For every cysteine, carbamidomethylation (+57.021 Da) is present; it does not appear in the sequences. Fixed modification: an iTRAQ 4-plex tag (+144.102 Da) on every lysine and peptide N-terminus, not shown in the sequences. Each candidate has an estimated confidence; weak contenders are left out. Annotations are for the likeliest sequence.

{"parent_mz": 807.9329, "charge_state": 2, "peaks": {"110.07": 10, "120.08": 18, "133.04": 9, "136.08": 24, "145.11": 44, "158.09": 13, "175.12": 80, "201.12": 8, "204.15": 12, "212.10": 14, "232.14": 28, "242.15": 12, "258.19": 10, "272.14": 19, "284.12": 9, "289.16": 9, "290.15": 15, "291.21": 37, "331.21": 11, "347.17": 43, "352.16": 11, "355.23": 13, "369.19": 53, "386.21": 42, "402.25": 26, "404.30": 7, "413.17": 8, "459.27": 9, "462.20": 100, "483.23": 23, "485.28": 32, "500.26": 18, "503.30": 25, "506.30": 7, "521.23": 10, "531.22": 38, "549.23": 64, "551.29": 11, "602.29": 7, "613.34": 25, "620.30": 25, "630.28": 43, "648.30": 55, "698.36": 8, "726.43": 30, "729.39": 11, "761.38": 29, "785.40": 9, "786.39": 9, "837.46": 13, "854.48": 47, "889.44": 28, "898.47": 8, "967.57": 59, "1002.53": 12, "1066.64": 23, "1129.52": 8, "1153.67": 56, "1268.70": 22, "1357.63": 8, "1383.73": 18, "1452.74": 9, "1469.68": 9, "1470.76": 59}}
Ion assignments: 175.12 = y1 +R, 289.16 = y2 +N, 386.21 = y3 +P, 500.26 = y4 +N, 613.34 = y5 +L, 726.43 = y6 +L, 854.48 = y7 +Q, 967.57 = y8 +I, 1066.64 = y9 +V, 1153.67 = y10 +S, 1268.70 = y11 +D, 1383.73 = y12 +D, 232.14 = b1 +S, 347.17 = b2 +D, 462.20 = b3 +D, 549.23 = b4 +S, 648.30 = b5 +V, 761.38 = b6 +I, 889.44 = b7 +Q, 1002.53 = b8 +L, 158.09 = y1-NH3, 272.14 = y2-NH3, 369.19 = y3-NH3, 483.23 = y4-NH3, 837.46 = y7-NH3, 531.22 = b4-H2O, 630.28 = b5-H2O, 204.15 = a1, 521.23 = a4, 620.30 = a5, 212.10 = int. NP, 242.15 = int. IQ, 355.23 = int. IQL, 145.11 = intact tag
Leading candidate: SDDSVIQLLNPNR (0.99)
Elemental formula: C65[13C]3H115N20[15N]O24
Theoretical neutral mass: 1613.8495 Da
Mass error: +1.1 ppm
Bond coverage: 12 of 12
Organism: Mus musculus
Precursor neutral mass: 1613.851 Da
Order not shown by the fragments: none

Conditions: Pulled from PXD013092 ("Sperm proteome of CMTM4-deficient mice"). Sample species: Mus musculus. Experimental condition: material: sperm; itraq mix: Cmtm4 knockout and wild type. The proteins were cleaved with trypsin. Acquisition instrument: Q Exactive.